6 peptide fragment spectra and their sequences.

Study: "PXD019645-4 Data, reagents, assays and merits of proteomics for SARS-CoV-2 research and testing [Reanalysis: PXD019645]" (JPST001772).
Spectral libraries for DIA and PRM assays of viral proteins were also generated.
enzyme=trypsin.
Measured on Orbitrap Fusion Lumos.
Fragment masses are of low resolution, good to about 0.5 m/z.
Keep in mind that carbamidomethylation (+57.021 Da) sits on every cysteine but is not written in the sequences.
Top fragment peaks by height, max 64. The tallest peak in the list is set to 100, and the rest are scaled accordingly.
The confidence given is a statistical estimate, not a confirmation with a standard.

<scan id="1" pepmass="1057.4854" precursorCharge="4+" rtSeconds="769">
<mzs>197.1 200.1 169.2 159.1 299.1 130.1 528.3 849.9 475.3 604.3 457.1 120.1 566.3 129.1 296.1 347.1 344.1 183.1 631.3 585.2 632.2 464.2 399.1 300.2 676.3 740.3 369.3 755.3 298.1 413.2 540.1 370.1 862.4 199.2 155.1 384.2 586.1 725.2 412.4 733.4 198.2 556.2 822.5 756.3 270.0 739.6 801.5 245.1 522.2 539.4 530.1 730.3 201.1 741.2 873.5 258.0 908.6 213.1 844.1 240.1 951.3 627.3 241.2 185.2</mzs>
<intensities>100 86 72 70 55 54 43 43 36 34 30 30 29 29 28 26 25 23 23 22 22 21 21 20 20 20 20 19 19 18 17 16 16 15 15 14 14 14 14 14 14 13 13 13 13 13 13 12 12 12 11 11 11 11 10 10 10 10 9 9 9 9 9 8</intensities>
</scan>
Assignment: AQVLGNGDPVFWTPVVPGPM[Oxidation]EPDGKDEEEEEEEEKAEK (confidence 85%)
Fragment annotation: 347.1 = y3 | 475.3 = y4 | 604.3 = y5 | 733.4 = y6 | 862.4 = y7 | 849.9 = y22^3+ | 200.1 = b2 | 299.1 = b3 | 412.4 = b4 | 755.3 = b8 | 130.1 = y1-17 | 566.3 = b6-17 | 120.1 = imm(F) | 159.1 = imm(W)

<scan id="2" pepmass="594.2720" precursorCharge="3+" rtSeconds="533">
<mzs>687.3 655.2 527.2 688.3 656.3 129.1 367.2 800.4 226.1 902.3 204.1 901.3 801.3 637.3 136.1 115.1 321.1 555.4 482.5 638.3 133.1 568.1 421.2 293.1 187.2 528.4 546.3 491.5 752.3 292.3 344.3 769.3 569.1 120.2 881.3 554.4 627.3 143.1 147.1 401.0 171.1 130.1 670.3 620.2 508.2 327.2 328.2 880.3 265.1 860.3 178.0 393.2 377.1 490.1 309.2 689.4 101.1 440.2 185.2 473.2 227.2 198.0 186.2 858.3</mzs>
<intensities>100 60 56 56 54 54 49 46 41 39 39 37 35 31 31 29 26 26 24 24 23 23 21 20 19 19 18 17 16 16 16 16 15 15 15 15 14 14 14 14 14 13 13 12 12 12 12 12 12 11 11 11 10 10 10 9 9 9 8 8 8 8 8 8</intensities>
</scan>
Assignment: KYEFSPQTLCCYGK (confidence 99%)
Fragment annotation: 147.1 = y1 | 204.1 = y2 | 367.2 = y3 | 527.2 = y4 | 687.3 = y5 | 344.3 = y5^2+ | 800.4 = y6 | 901.3 = y7 | 292.3 = b2 | 421.2 = b3 | 655.2 = b5 | 752.3 = b6 | 880.3 = b7 | 491.5 = b8^2+ | 129.1 = y1-18 | 637.3 = b5-18 | 101.1 = a1 | 393.2 = a3 | 627.3 = a5 | 120.2 = imm(F) | 136.1 = imm(Y) | 528.4 = y4 M+1 | 688.3 = y5 M+1

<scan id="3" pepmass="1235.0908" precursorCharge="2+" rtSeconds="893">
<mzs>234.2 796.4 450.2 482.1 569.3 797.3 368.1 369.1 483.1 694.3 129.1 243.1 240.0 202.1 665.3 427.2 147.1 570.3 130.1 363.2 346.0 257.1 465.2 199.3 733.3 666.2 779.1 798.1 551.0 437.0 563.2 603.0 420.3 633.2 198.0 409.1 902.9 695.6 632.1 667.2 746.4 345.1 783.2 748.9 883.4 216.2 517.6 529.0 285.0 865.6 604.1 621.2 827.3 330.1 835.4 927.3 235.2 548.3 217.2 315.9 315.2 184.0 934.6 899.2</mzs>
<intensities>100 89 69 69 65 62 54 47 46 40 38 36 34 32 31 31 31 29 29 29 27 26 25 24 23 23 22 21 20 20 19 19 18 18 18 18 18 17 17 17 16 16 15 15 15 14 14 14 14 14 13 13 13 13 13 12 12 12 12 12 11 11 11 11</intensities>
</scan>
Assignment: [Gln->pyro-Glu]-QQQNSNIFFLADRTEMLSESK (confidence 99%)
Fragment annotation: 147.1 = y1 | 234.2 = y2 | 363.2 = y3 | 450.2 = y4 | 563.2 = y5 | 694.3 = y6 | 240.0 = b2 | 368.1 = b3 | 482.1 = b4 | 569.3 = b5 | 796.4 = b7 | 129.1 = y1-18 | 216.2 = y2-18 | 345.1 = y3-18 | 465.2 = b4-17 | 665.3 = b6-18 | 570.3 = b5 M+1

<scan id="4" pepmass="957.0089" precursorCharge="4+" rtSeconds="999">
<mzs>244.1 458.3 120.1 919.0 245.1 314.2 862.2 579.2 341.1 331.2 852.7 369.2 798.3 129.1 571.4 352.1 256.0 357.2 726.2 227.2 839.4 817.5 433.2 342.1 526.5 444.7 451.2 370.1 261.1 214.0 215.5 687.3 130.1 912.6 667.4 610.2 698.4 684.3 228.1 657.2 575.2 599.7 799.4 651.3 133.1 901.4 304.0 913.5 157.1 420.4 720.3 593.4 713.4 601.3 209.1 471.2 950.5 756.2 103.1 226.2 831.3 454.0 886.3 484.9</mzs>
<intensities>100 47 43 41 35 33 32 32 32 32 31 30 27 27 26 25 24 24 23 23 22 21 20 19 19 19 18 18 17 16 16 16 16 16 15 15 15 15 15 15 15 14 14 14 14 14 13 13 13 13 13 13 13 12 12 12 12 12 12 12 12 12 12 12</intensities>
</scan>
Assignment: VDHVQM[Oxidation]IVLDEADKLLSQDFVQIMEDIILTLPK (confidence 85%)
Fragment annotation: 244.1 = y2 | 357.2 = y3 | 458.3 = y4 | 571.4 = y5 | 912.6 = y8 | 352.1 = b3 | 451.2 = b4 | 579.2 = b5 | 726.2 = b6 | 839.4 = b7 | 420.4 = b7^2+ | 526.5 = b9^2+ | 862.2 = b15^2+ | 667.4 = y6-17 | 433.2 = b4-18 | 226.2 = b4^2+ or y2-18 | 120.1 = imm(F)

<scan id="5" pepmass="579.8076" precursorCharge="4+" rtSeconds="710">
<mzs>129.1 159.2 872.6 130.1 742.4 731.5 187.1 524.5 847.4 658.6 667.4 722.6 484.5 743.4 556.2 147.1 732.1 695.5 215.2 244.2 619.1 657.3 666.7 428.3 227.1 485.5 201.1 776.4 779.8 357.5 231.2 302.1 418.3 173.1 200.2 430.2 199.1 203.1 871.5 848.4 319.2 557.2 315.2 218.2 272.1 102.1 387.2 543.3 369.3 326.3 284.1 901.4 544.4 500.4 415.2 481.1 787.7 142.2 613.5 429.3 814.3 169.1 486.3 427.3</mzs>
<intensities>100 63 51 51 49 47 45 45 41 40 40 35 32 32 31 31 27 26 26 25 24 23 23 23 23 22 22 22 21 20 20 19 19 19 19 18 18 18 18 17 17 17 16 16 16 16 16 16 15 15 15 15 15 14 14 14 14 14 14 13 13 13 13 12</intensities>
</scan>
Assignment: AKLDGAWLEGDLSLADKDVTAK (confidence 99%)
Fragment annotation: 147.1 = y1 | 218.2 = y2 | 319.2 = y3 | 418.3 = y4 | 776.4 = y7 | 847.4 = y8 | 524.5 = y10^2+ | 731.5 = y14^2+ | 428.3 = b4 | 556.2 = b6 | 742.4 = b7 | 129.1 = y1-18 | 201.1 = y2-17 | 302.1 = y3-17 | 200.2 = b2 or y2-18 | 666.7 = y13^2+ or b19^3+ | 159.2 = imm(W) | 848.4 = y8 M+1

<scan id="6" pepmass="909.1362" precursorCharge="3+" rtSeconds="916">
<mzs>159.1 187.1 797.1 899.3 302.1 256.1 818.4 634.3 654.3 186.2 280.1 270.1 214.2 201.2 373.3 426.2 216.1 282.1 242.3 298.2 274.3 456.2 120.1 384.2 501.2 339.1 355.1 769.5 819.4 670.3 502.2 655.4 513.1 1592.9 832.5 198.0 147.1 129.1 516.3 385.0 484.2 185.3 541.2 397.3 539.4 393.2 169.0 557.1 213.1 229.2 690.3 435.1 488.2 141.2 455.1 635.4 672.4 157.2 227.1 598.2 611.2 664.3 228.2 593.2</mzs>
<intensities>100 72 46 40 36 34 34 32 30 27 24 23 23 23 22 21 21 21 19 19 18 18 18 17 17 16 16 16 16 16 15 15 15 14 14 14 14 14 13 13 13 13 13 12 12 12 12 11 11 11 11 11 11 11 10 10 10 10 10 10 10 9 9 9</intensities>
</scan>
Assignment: SVSVDLNVDPSLQIDIPDALSERDK (confidence 90%)
Fragment annotation: 147.1 = y1 | 634.3 = y5 | 818.4 = y7 | 899.3 = y16^2+ | 187.1 = b2 | 373.3 = b4 | 488.2 = b5 | 129.1 = y1-18 | 169.0 = b2-18 | 256.1 = b3-18 | 355.1 = b4-18 | 159.1 = a2 | 274.3 = y4^2+ or b3 | 635.4 = y5 M+1 | 819.4 = y7 M+1